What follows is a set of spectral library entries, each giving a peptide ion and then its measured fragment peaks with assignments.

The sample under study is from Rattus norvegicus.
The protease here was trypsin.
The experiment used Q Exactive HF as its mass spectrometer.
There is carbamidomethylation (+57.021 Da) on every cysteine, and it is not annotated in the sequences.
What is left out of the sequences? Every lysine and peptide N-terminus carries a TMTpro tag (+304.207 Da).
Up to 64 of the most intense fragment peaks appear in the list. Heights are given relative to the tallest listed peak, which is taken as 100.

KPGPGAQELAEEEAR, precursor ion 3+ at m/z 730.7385
<peaks>
175.119 -- 6 <y1>
230.170 -- 4
233.180 -- 2
246.156 -- 5 <y2>
305.214 -- 4 <cleaved tag>
323.225 -- 2
375.199 -- 2 <y3>
388.288 -- 3
504.241 -- 3 <y4>
531.288 -- 2
576.381 -- 3
577.380 -- 8
580.391 -- 2
581.395 -- 2
582.397 -- 7
704.321 -- 3 <y6>
704.463 -- 5
709.521 -- 5 <a1>
737.516 -- 17 <b1>
757.384 -- 5
817.404 -- 5 <y7>
891.591 -- 3 <b3>
946.448 -- 4 <y8>
1045.665 -- 1 <b5>
1074.506 -- 3 <y9>
1116.702 -- 3 <b6>
1145.543 -- 2 <y10>
1189.687 -- 2
1202.563 -- 2 <y11>
1231.677 -- 2
1244.761 -- 3 <b7>
1260.691 -- 2
1282.687 -- 1
1287.696 -- 2
1299.616 -- 4 <y12>
1300.710 -- 16
1305.720 -- 36
1329.699 -- 2
1356.639 -- 4 <y13>
1359.792 -- 1
1373.804 -- 7 <b8>
1416.813 -- 4
1436.668 -- 3 <y14-NH3>
1442.825 -- 2
1453.692 -- 49 <y14>
1460.838 -- 100
1461.737 -- 8
1486.887 -- 3 <b9>
1557.924 -- 3 <b10>
1686.967 -- 2 <b11>
1816.009 -- 2 <b12>
1868.925 -- 5
1879.963 -- 8
1885.993 -- 3
1945.050 -- 2 <b13>
1961.039 -- 2
2012.044 -- 2
2017.061 -- 4
2030.065 -- 28
2034.079 -- 41
2063.080 -- 3
2086.210 -- 2
2172.183 -- 3
2190.201 -- 47 <parent>
</peaks>
P(correct): 99%

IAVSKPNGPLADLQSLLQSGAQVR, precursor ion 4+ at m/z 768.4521
<peaks>
120.081 -- 3
175.119 -- 8 <y1>
198.087 -- 4 <internal QS-H2O>
201.123 -- 4 <internal SL>
216.098 -- 3 <internal QS>
242.150 -- 4 <internal LQ>
274.187 -- 3 <y2>
305.215 -- 3 <cleaved tag>
311.171 -- 3
388.288 -- 3
397.208 -- 4 <internal PLAD>
402.246 -- 3 <y3>
418.298 -- 7 <b1>
451.320 -- 5
473.283 -- 3 <y4>
489.336 -- 7 <b2>
530.305 -- 16 <y5>
588.404 -- 8 <b3>
617.337 -- 32 <y6>
648.299 -- 4
665.326 -- 12
675.436 -- 4 <b4>
727.385 -- 6 <y7-H2O>
728.369 -- 8 <y7-NH3>
739.395 -- 4
745.395 -- 45 <y7>
841.454 -- 3 <y8-NH3>
858.479 -- 41 <y8>
868.437 -- 8
906.468 -- 3
939.474 -- 17
971.564 -- 12 <y9>
1052.557 -- 5
1058.595 -- 25 <y10>
1079.743 -- 7 <a5>
1089.728 -- 10 <b5-H2O>
1107.738 -- 100 <b5>
1123.596 -- 3
1168.629 -- 4
1186.654 -- 11 <y11>
1318.834 -- 21 <b7>
1357.842 -- 4 <b8-H2O>
1375.855 -- 39 <b8>
1377.751 -- 5
1455.884 -- 3 <b9-NH3>
1472.910 -- 6 <b9>
1558.000 -- 8 <a10>
1567.975 -- 3 <b10-H2O>
1568.965 -- 3 <b10-NH3>
1585.992 -- 25 <b10>
1591.883 -- 3
1615.936 -- 3
1657.029 -- 21 <b11>
1706.910 -- 4
1754.046 -- 4 <b12-H2O>
1755.032 -- 7 <b12-NH3>
1772.056 -- 78 <b12>
1857.148 -- 3 <a13>
1885.141 -- 24 <b13>
1995.187 -- 2 <b14-H2O>
2013.199 -- 9 <b14>
2082.223 -- 24 <b15-H2O>
2100.233 -- 13 <b15>
2195.302 -- 4 <b16-H2O>
</peaks>
P(correct): 99%

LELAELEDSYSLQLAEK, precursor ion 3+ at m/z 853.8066
<peaks>
110.071 -- 4
120.081 -- 11
136.076 -- 31 <Y immonium>
159.092 -- 3
173.128 -- 5 <internal SL-CO>
175.119 -- 4
201.087 -- 5 <internal AE>
201.123 -- 5 <internal SL>
230.170 -- 6
242.150 -- 6 <internal LQ>
243.134 -- 6 <internal EL>
259.093 -- 4
305.215 -- 7 <cleaved tag>
314.098 -- 4
320.124 -- 5
323.225 -- 4
329.182 -- 3 <internal SLQ>
348.256 -- 4
358.161 -- 7 <internal LED>
388.288 -- 4
418.299 -- 8 <b1>
432.244 -- 5
451.320 -- 38 <y1>
547.341 -- 11 <b2>
562.352 -- 5 <y2-H2O>
564.311 -- 7
580.362 -- 33 <y2>
633.389 -- 3 <y3-H2O>
650.398 -- 4
651.400 -- 55 <y3>
660.425 -- 21 <b3>
677.398 -- 5
678.398 -- 7
731.462 -- 39 <b4>
764.484 -- 29 <y4>
792.443 -- 8
797.361 -- 4
859.502 -- 6
860.505 -- 100 <b5>
864.479 -- 15
875.516 -- 8 <y5-NH3>
892.543 -- 14 <y5>
896.428 -- 5
973.589 -- 45 <b6>
976.496 -- 3
993.521 -- 13
1005.627 -- 4 <y6>
1024.487 -- 5
1092.658 -- 6 <y7>
1102.632 -- 33 <b7>
1104.540 -- 4
1122.564 -- 25
1152.547 -- 9
1217.660 -- 19 <b8>
1221.633 -- 8
1251.614 -- 5
1286.680 -- 23 <b9-H2O>
1304.692 -- 21 <b9>
1449.745 -- 6 <b10-H2O>
1518.764 -- 4
1529.850 -- 4
1533.867 -- 7
1536.774 -- 13 <b11-H2O>
1554.786 -- 6 <b11>
</peaks>
P(correct): 99%

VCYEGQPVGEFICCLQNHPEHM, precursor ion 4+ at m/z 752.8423
<peaks>
110.071 -- 14 <H immonium>
116.016 -- 4
120.081 -- 17 <F immonium>
136.076 -- 71 <Y immonium>
169.061 -- 9 <internal EG-H2O>
169.133 -- 41 <internal PV-CO>
186.087 -- 14 <internal GQ>
187.071 -- 6 <internal EG>
197.128 -- 12 <internal PV>
233.165 -- 4
254.150 -- 9 <internal PVG>
286.140 -- 4 <internal VGE>
287.117 -- 21 <y2>
293.113 -- 13 <internal YE>
305.214 -- 4 <cleaved tag>
334.140 -- 15 <internal GEF>
355.197 -- 5
364.161 -- 6 <internal HPE>
376.288 -- 7 <a1>
383.192 -- 15 <internal PVGE>
404.283 -- 41 <b1>
421.309 -- 6
447.221 -- 5 <internal GEFI>
473.304 -- 17
502.266 -- 6
513.212 -- 33 <y4>
530.261 -- 13 <internal PVGEF>
536.318 -- 6 <a2>
564.313 -- 100 <b2>
615.350 -- 6
632.261 -- 7 <y5-H2O>
636.367 -- 8
643.345 -- 6 <internal PVGEFI>
650.272 -- 9 <y5>
699.382 -- 16 <a3>
727.376 -- 66 <b3>
764.314 -- 13 <y6>
785.318 -- 4
813.312 -- 8
828.423 -- 6 <a4>
856.418 -- 41 <b4>
875.346 -- 10 <y7-NH3>
892.372 -- 9 <y7>
913.440 -- 26 <b5>
930.467 -- 11
1005.456 -- 12 <y8>
1013.505 -- 10 <a6>
1023.490 -- 4 <b6-H2O>
1041.499 -- 33 <b6>
1148.467 -- 6 <y9-NH3>
1165.486 -- 22 <y9>
1176.463 -- 7
1259.531 -- 5
1308.492 -- 12 <y10-NH3>
1325.518 -- 59 <y10>
1438.602 -- 25 <y11>
1455.650 -- 7
1504.827 -- 8
1585.670 -- 19 <y12>
1753.713 -- 4 <y14-H2O>
1771.734 -- 32 <y14>
1870.801 -- 8 <y15>
1950.834 -- 5 <y16-NH3>
1967.855 -- 27 <y16>
</peaks>
P(correct): 99%